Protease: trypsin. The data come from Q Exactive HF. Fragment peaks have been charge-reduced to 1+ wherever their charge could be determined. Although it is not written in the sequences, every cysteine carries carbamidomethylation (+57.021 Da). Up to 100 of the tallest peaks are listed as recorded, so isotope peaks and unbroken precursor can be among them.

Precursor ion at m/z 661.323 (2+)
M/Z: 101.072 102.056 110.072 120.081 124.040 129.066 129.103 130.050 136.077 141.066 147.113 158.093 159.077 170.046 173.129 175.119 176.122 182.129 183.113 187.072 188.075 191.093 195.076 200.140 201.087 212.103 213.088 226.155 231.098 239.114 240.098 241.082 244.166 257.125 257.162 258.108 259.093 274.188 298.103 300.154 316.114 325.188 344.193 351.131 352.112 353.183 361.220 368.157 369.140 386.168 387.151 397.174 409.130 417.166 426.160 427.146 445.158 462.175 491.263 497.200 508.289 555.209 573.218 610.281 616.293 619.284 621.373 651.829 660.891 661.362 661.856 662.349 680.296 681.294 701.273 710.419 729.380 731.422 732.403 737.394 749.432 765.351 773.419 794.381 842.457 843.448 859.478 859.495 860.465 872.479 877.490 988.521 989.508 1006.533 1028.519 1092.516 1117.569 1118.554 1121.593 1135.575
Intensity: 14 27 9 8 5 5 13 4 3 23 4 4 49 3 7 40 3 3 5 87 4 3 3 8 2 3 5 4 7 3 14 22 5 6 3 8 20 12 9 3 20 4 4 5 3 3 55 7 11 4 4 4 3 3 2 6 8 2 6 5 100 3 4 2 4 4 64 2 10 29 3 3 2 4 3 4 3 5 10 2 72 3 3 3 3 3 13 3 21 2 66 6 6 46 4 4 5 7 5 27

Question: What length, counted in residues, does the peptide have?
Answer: A total of 11 residues.

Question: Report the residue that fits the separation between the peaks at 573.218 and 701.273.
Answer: Gap of 128.055 observed, consistent with residue mass 128.059 for glutamine (Q).

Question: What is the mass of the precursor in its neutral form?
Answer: 1320.631 Da, the result of (m/z minus 1.00728) times 2.

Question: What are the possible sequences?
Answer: GEEEQQIFSVR [almost certain]

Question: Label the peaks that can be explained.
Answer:
  508.29 y4
  187.07 b2
  749.43 y6
  877.49 y7
  621.37 y5
  361.22 y3
  159.08 a2
  1006.53 y8
  175.12 y1
  102.06 imm E
  1135.58 y9
  241.08 internal-EE-H2O
  860.47 y7-NH3
  316.11 b3
  259.09 internal-EE
  101.07 imm Q
  240.10 internal-EQ-H2O
  859.48 y7-H2O
  274.19 y2
  369.14 internal-EEQ-H2O
  732.40 y6-NH3
  298.10 b3-H2O
  445.16 b4
  258.11 internal-EQ
  120.08 imm F
  231.10 internal-EE-CO
  368.16 internal-EQQ-H2O
  1118.55 y9-NH3
  989.51 y8-NH3
  491.26 y4-NH3
  257.13 internal-QQ
  427.15 b4-H2O
  988.52 y8-H2O
  1117.57 y9-H2O
  731.42 y6-H2O
  387.15 internal-EEQ
  386.17 internal-EQQ
  188.08 b2 13C
  344.19 y3-NH3
  573.22 b5
  158.09 y1-NH3
  257.16 y2-NH3
  701.27 b6
  555.21 b5-H2O
  417.17 a4
  176.12 y1 13C

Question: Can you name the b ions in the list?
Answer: b2, b3, b4, b5 and b6.